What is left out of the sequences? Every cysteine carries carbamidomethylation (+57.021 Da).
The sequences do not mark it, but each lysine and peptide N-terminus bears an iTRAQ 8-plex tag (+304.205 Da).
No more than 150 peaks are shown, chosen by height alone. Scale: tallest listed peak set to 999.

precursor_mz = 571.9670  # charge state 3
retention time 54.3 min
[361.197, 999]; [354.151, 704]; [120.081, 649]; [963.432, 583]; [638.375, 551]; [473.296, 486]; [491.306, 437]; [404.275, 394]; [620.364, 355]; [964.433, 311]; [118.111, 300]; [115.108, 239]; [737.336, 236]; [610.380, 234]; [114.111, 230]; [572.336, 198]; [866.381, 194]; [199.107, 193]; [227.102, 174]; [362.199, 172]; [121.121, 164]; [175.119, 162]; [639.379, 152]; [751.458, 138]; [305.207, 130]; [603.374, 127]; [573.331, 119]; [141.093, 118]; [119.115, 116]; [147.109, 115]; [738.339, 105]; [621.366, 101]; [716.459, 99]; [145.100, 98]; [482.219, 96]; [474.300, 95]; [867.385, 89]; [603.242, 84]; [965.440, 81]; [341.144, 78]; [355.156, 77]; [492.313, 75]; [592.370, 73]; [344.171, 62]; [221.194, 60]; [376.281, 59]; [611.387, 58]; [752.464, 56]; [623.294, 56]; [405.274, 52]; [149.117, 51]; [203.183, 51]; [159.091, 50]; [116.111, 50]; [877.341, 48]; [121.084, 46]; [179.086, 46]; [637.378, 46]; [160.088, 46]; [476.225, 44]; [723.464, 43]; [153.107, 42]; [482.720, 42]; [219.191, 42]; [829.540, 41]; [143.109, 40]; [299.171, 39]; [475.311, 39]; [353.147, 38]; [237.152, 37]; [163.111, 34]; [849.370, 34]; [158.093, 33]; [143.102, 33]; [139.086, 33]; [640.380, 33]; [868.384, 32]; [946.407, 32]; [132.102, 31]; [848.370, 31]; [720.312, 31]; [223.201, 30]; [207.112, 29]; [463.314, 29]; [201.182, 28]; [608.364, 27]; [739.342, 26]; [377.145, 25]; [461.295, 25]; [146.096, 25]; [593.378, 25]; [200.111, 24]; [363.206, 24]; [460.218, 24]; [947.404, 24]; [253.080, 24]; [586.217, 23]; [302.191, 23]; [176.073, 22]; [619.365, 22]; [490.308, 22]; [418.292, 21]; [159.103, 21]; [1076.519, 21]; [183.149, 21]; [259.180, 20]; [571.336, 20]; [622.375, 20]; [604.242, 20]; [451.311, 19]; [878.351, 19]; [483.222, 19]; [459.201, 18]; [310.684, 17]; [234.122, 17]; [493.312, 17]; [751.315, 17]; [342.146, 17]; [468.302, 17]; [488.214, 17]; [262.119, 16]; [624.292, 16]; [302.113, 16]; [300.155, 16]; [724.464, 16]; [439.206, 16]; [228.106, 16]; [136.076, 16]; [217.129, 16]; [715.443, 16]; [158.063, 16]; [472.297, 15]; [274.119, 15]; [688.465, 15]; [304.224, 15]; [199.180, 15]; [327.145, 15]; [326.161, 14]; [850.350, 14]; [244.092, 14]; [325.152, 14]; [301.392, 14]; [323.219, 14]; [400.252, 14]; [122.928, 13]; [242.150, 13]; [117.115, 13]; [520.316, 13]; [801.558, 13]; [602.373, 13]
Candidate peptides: {"VSFLPENFDWR": 0.99}
PTMs: only the fixed ones | Elemental formula: C74[13C]7H116N19[15N]O21 | Protein: Dipeptidyl peptidase 1 (C7M84_019188, A0A423SFG7) | Position in protein: 217-227 | Species: Penaeus vannamei | Residues whose order the peaks leave open: V1-S2
Fragment annotation: 361.197 [y2]; 963.432 [y7]; 638.375 [b3]; 473.296 [b2-H2O]; 491.306 [b2]; 620.364 [b3-H2O]; 964.433 [y7 iso1]; 118.111 [reporter ion]; 115.108 [reporter ion]; 737.336 [y5]; 610.380 [a3]; 114.111 [reporter ion]; 866.381 [y6]; 199.107 [int PE-CO]; 227.102 [int PE]; 362.199 [y2 iso1]; 121.121 [reporter ion]; 175.119 [y1]; 639.379 [b3 iso1]; 751.458 [b4]; 119.115 [reporter ion]; 738.339 [y5 iso1]; 621.366 [b3-H2O iso1]; 482.219 [y7(2+)]; 474.300 [b2-H2O iso1]; 867.385 [y6 iso1]; 603.242 [int PENFD]; 965.440 [y7 iso2]; 341.144 [int PEN]; 492.313 [b2 iso1]; 344.171 [y2-NH3]; 376.281 [a1]; 611.387 [a3 iso1]; 752.464 [b4 iso1]; 623.294 [y4]; 159.091 [imm W]; 116.111 [reporter ion]; 476.225 [y3]; 482.720 [y7(2+) iso1]; 158.093 [y1-NH3]; 640.380 [b3 iso2]; 868.384 [y6 iso2]; 946.407 [y7-NH3]; 848.370 [y6-H2O]; 720.312 [y5-NH3]; 463.314 [a2]; 739.342 [y5 iso2]; 377.145 [int NFD]; 200.111 [int PE-CO iso1]; 363.206 [y2 iso2]; 947.404 [y7-NH3 iso1]; 1076.519 [y8]; 622.375 [b3-H2O iso2]; 604.242 [int PENFD iso1]; 483.222 [y7(2+) iso2]; 459.201 [y3-NH3]; 234.122 [int NF-CO]; 493.312 [b2 iso2]; 342.146 [int PEN iso1]; 488.214 [int PENF]; 262.119 [int NF]; 624.292 [y4 iso1]; 302.113 [int DW]; 228.106 [int PE iso1]; 274.119 [int DW-CO]; 244.092 [int EN]; 117.115 [reporter ion]

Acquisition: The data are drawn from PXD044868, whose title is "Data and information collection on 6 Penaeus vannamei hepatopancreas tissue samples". organism=Penaeus vannamei. Sample details: material: hepatopancreas; treatment: white spot syndrome virus infection; time: 12 h post infection. The sample was digested using trypsin. Tandem mass spectra were obtained on Q Exactive HF.